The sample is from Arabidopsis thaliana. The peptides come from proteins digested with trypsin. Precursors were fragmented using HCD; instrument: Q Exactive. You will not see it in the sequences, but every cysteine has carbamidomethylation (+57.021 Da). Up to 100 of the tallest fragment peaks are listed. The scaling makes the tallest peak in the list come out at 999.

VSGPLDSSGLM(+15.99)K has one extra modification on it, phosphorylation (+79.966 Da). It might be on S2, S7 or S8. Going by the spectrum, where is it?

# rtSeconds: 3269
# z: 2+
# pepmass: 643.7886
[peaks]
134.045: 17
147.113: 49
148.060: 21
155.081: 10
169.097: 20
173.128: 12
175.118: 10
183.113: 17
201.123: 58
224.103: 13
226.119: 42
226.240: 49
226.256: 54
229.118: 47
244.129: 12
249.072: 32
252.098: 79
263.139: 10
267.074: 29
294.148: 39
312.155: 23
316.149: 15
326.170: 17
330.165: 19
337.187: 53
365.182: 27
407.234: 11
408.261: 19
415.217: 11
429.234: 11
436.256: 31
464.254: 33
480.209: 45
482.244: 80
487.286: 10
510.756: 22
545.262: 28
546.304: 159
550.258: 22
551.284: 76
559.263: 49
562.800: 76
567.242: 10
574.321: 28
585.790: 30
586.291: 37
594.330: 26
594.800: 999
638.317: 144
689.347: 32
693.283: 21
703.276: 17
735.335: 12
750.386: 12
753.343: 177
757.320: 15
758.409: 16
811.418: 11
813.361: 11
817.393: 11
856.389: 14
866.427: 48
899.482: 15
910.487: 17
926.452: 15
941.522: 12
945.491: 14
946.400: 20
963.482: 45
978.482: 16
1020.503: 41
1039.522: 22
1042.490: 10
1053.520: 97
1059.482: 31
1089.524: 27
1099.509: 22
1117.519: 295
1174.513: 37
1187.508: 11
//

The site is S2, and the peptide is written VS(+79.97)GPLDSSGLM(+15.99)K. There is a fit between y9++ at 482.244, y7+ at 753.343 and y8+ at 866.427 and S2, and none between y9++ at 482.244, y7+ at 753.343 and y8+ at 866.427 and S7. The observation of y9++ at 482.244, y7+ at 753.343 and y8+ at 866.427 is consistent with S2 and inconsistent with S8.

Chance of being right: 0.99
Interpreted peaks:
ion	m/z
y1+	147.113
internal-GP	155.081
b2-H3PO4+	169.097
internal-LD-CO	201.123
b3-H3PO4+	226.119
internal-LD	229.118
b2+	267.074
y2+	294.148
internal-LDS	316.149
internal-PLD	326.170
y3+	407.234
b5-H3PO4+	436.256
y4+	464.254
y9++	482.244
y5-CH4SO+	487.286
y10++	510.756
y11-H3PO4++	545.262
y5+	551.284
y6-CH4SO+	574.321
prec-H3PO4++	594.800
y6+	638.317
y7-CH4SO+	689.347
y7-H2O+	735.335
y7+	753.343
y8+	866.427
y9-CH4SO+	899.482
y9+	963.482
y10+	1020.503
b11-H3PO4+	1042.490
y11-H3PO4+	1089.524
y11+	1187.508